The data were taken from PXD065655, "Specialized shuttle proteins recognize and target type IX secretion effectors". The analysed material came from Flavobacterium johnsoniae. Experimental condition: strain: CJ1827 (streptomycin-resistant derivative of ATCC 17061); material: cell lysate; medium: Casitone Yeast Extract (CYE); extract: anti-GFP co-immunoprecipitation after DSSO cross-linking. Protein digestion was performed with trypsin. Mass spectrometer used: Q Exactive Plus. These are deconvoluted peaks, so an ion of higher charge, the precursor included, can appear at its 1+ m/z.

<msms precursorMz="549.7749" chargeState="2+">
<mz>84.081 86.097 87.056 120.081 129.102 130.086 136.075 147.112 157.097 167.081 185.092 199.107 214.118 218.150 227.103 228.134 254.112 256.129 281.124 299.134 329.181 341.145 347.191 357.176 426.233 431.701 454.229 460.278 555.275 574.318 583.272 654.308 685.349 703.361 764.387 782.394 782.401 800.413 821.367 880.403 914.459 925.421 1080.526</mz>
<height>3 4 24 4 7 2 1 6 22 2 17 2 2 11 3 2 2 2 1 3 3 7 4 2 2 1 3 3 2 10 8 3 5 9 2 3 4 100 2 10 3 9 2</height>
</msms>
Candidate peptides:
  (fo)-GVNPENLEAK (confidence 0.80)
  none of these (confidence 0.20)
Observed mass: 1097.535 Da
Peak identities:
84.081: immonium K-NH3
86.097: immonium L/I
87.056: immonium N
129.102: y1-H2O
130.086: y1-NH3
147.112: y1
157.097: a2
167.081: b2-H2O
185.092: b2
199.107: int PE-CO
214.118: int VN
218.150: y2
227.103: int PE
228.134: int NL
281.124: b3-H2O
299.134: b3
329.181: y3-H2O
341.145: int NPE
347.191: y3
357.176: int ENL
454.229: int PENL
460.278: y4
574.318: y5
583.272: int PENLE
654.308: int PENLEA
685.349: y6-H2O
703.361: y6
782.401: y7-H2O
800.413: y7
914.459: y8